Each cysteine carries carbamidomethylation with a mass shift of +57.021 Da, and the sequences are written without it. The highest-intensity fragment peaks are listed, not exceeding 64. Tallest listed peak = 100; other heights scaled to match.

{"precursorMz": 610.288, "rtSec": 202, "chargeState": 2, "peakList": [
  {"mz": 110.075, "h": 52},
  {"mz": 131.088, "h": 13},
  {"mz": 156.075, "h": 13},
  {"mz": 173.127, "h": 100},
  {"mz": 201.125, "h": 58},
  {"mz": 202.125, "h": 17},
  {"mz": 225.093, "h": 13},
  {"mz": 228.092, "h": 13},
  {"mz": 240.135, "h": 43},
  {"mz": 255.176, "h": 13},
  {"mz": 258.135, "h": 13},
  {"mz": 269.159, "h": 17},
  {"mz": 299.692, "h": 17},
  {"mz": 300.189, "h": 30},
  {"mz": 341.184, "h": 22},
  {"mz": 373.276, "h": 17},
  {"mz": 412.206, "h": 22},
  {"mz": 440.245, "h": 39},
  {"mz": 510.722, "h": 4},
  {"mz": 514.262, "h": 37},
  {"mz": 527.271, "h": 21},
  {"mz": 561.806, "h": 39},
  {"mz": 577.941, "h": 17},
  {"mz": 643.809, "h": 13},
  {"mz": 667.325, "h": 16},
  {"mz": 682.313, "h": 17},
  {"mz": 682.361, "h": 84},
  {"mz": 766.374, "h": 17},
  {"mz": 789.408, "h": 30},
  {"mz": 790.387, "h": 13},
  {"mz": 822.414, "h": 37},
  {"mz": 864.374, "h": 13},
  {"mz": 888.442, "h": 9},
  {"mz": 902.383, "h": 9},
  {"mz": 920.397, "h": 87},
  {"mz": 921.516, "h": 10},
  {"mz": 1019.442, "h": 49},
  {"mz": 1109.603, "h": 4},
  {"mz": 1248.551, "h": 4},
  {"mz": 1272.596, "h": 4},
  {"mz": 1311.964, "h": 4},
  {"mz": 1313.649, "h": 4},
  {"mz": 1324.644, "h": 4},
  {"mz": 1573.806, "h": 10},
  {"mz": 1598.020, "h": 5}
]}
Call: SLVGT(ph)PASSALH
Match confidence: almost certain, 99%
Competing matches: none
PTMs: phosphorylation on T5
Molecular formula: C49H83N14O20P
Monoisotopic mass: 1218.5646 Da
Cleavages seen: 6 of 11
Neutral mass: 1218.561 Da
Residues the ladder does not order: S1-L2, G4-T5, P6-A7, S8-A10
Ions assigned: y_1 = 156.075 | y_2 = 269.159 | y_5 = 514.262 | y_7 = 682.361 | y_9 = 920.397 | y_10 = 1019.442 | b_2 = 201.125 | b_3 = 300.189 | y_9-H3PO4 = 822.414 | y_9-H2O = 902.383 | b_5-H3PO4 = 440.245 | a_2 = 173.127

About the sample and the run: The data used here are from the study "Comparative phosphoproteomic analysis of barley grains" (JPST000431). Sample conditions: organism: Hordeum vulgare; material: seed embryo; extract: phosphopeptide enrichment (HAMMOC). Enzyme: trypsin. MS/MS acquired on TripleTOF 5600.